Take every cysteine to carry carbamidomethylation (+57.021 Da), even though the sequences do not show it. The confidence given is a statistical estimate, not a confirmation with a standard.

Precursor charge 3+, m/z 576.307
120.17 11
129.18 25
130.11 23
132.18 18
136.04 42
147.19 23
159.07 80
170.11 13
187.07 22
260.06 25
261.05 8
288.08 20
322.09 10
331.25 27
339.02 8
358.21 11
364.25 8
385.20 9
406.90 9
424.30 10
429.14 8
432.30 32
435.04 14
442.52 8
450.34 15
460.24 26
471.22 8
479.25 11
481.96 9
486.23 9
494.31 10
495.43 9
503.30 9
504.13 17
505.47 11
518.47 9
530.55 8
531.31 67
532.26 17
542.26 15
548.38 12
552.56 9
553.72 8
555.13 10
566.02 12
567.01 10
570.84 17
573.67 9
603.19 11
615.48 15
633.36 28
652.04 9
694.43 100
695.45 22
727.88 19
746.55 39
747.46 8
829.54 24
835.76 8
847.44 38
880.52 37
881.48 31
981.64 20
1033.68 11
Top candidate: KFLDELTWYAEALK (confident, 99%)
PTMs: none
Molecular formula: C83H123N17O23
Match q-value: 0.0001
Labelled peaks: 694.43 = y6; 159.07 = Imm-W; 531.31 = y5; 136.04 = Imm-Y; 746.55 = b6; 847.44 = b7; 880.52 = y7; 633.36 = b5; 331.25 = y3; 460.24 = y4; 147.19 = y1; 695.45 = y6+i; 981.64 = y8; 532.26 = y5+i; 1033.68 = b8; 120.17 = Imm-F; 424.30 = b7(2+); 747.46 = b6+i

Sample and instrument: This sample is of Methylorubrum extorquens PA1 origin. The sample: strain: PA1; material: bacterial cells; setting: in planta (Arabidopsis thaliana phyllosphere). Digestion of the proteins employed trypsin. Instrument: Orbitrap Fusion; fragmentation: HCD. Fragment m/z values are accurate only to about 0.5.